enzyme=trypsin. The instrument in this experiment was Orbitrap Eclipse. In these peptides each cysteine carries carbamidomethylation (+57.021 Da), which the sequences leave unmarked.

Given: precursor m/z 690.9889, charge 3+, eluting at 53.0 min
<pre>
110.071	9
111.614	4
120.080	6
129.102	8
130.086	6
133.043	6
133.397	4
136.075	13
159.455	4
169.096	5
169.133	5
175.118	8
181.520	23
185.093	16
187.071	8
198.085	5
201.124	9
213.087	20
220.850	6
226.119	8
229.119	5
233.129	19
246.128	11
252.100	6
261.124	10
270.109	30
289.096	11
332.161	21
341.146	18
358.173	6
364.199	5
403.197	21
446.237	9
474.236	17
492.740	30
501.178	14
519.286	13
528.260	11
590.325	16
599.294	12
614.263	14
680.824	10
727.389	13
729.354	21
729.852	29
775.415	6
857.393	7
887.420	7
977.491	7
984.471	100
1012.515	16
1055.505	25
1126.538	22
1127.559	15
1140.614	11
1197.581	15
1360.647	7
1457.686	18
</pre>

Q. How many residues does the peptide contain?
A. A total of 20 residues.

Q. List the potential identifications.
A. DPGACLPYAAAPCHASASVR (99%)

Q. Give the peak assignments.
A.
y1: 175.118
y5: 519.286
y6: 590.325
y7: 727.389
y7^2: 364.199
y8: 887.420
y9: 984.471
y9^2: 492.740
y10: 1055.505
y10^2: 528.260
y11: 1126.538
y12: 1197.581
y12^2: 599.294
y13: 1360.647
y13^2: 680.824
y14: 1457.686
y14^2: 729.354
b2: 213.087
b3: 270.109
b4: 341.146
b5: 501.178
b6: 614.263
y16-17^2: 857.393
b3-18: 252.100
a2: 185.093
int AP: 169.096
int PGA: 226.119
int PY-28: 233.129
int PY: 261.124
int GAC: 289.096
int PYA: 332.161
int PYAA: 403.197
int PYAAA: 474.236
imm. H: 110.071
imm. C(cam): 133.043
imm. Y: 136.075
y14^2+i: 729.852

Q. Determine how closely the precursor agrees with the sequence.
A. Since the calculated m/z is 690.9877, the error works out to +1.8 ppm.

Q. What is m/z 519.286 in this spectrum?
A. You are looking at y5 at m/z 519.286, which corresponds to the last 5 residues (SASVR), charge 1+.

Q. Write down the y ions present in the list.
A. y1, y5, y6, y7, y8, y9, y10, y11, y12, y13 and y14.

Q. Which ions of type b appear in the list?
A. b2, b3, b4, b5 and b6.